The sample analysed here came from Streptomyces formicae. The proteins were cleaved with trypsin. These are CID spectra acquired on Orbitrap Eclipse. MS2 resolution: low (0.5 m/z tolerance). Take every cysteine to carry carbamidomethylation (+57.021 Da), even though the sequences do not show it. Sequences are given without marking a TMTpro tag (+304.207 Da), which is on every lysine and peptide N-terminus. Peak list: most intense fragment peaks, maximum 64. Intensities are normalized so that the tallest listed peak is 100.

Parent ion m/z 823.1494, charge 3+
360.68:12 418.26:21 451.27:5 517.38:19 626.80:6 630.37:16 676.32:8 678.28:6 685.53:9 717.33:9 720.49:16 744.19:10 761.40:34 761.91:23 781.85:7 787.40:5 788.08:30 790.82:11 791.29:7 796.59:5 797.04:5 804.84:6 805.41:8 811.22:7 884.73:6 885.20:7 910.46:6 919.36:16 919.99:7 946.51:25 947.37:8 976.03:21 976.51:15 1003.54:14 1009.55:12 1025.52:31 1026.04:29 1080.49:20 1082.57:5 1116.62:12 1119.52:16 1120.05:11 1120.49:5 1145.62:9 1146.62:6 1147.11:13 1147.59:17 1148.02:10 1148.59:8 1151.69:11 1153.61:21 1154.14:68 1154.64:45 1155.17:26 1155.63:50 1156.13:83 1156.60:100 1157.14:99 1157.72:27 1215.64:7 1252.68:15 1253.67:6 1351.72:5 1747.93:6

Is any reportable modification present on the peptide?
None to report.

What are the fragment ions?
720.49  y3
360.68  y3++
1009.55  y6
1080.49  y7
1151.69  y8
1252.68  y9
626.80  y9++
1351.72  y10
676.32  y10++
451.27  y10+++
761.40  y12++
919.36  y15++
976.03  y16++
1025.52  y17++
418.26  b1
517.38  b2
630.37  b3
717.33  b4
946.51  b6
1003.54  b7
1116.62  b8
1215.64  b9
1747.93  b15
1147.59  b17++
910.46  y15-H2O++
685.53  b11-H2O++
947.37  b6 13C
1253.67  y9 13C

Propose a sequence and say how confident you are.
#1 LVLSNDGLVTAASSDLKR - 0.99

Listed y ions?
y3, y6, y7, y8, y9, y10, y12, y15, y16 and y17.